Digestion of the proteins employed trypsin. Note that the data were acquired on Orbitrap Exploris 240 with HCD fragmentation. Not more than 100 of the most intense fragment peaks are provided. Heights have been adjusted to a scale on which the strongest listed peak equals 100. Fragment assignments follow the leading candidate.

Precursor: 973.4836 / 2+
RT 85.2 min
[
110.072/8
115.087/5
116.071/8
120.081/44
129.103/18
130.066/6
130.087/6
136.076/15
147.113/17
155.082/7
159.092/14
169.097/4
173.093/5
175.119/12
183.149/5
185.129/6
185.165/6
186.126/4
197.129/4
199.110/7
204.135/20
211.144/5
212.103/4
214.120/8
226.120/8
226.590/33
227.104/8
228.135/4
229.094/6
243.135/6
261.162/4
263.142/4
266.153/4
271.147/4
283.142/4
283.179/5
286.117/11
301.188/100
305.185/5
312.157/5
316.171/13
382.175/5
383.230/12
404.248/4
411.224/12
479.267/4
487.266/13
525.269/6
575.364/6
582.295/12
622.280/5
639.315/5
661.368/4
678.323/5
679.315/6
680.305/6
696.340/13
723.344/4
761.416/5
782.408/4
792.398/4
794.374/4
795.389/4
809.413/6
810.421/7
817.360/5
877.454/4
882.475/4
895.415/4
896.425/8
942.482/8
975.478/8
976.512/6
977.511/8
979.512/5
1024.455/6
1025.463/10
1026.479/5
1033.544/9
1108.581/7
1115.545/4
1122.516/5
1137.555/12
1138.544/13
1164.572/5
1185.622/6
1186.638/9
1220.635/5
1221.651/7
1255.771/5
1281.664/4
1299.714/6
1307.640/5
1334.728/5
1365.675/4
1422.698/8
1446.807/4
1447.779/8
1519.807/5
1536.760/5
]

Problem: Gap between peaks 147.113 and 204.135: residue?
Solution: The gap amounts to 57.022; the matching residue is glycine (G) at residue mass 57.021.

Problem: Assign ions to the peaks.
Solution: y1 = 147.113, y2 = 204.135, y3 = 301.188, y4 = 487.266, y6 = 794.374, y7 = 895.415, y8 = 1024.455, y9 = 1137.555, y11 = 1307.640, b3 = 312.157, b4 = 411.224, b5 = 525.269, b6 = 582.295, b7 = 639.315, b8 = 696.340, b9 = 809.413, y1-H2O = 129.103, y1-NH3 = 130.087, y2-H2O = 186.126, y3-H2O = 283.179, b7-NH3 = 622.280, b8-H2O = 678.323, b8-NH3 = 679.315, b9-NH3 = 792.398, b11-H2O = 1033.544, a4 = 383.230, internal GGI = 228.135, internal NGG = 229.094, internal NGGG = 286.117, immonium F = 120.081, immonium W = 159.092

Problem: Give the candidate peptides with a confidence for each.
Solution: [-17.0265]-QSLVNGGGIIETC[+57.0215]FWPGK
Conf.: 99%

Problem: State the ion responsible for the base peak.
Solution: Peak at m/z 301.188, assigned y3: the last 3 residues (PGK), charge 1+.